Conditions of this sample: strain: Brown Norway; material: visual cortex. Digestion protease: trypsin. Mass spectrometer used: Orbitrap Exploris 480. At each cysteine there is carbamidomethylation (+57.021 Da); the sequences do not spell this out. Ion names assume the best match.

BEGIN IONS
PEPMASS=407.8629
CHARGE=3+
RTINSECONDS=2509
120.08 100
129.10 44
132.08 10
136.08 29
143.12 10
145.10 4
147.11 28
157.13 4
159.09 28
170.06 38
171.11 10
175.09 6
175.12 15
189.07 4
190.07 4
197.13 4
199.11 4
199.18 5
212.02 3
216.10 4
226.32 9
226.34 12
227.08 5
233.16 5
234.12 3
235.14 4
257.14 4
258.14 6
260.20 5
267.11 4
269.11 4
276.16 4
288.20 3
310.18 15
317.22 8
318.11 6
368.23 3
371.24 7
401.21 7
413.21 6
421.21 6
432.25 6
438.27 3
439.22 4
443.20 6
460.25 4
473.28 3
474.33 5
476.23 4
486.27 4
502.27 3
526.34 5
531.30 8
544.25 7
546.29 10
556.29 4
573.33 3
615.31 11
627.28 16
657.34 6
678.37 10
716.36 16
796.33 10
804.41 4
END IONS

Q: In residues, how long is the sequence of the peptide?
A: The peptide is 10 residues long.

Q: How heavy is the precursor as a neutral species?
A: Neutral mass = 3 × (m/z − 1.00728) = 1220.567 Da.

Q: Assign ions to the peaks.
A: 147.11 is y1; 276.16 is y2; 413.21 is y3; 544.25 is y4; 657.34 is y5; 804.41 is y6; 129.10 is y1-H2O; 258.14 is y2-H2O; 175.09 is a2; 120.08 is imm. F

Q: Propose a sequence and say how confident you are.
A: MATNFLMHEK
Estimated confidence: high, 99%

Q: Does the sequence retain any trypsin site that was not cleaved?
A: Count: 0.